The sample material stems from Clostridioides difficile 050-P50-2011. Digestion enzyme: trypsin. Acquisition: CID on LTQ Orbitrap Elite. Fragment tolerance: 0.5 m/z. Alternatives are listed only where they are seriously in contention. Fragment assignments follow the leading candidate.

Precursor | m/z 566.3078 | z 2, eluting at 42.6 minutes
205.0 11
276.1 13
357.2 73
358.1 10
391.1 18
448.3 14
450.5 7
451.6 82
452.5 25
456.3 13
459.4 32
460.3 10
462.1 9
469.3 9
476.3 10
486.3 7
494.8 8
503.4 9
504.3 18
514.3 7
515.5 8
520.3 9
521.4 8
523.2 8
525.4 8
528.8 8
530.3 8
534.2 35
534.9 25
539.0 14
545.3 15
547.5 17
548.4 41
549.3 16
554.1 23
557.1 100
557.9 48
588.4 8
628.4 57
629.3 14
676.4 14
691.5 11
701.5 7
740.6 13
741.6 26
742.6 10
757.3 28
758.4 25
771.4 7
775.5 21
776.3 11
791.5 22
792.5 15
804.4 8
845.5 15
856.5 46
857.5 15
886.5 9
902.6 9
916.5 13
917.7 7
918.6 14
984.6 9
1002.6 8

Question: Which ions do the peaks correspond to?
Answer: 205.0 = b2 | 276.1 = b3 | 357.2 = y3 | 358.1 = y3 13C | 391.1 = b4 | 456.3 = y4 | 486.3 = b5-H2O | 504.3 = b5 | 628.4 = y6 | 629.3 = y6 13C | 676.4 = b7 | 741.6 = y7 | 742.6 = y7 13C | 757.3 = b8-H2O | 775.5 = b8 | 776.3 = b8 13C | 856.5 = y8 | 857.5 = y8 13C | 984.6 = y10

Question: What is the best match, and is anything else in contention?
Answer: M(+15.99)GADIATVPLK
Match confidence: 0.99

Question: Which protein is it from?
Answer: Probable transaldolase (tal, Q185K3), residues 177 to 187.

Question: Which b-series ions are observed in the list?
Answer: b2, b3, b4, b5, b7 and b8.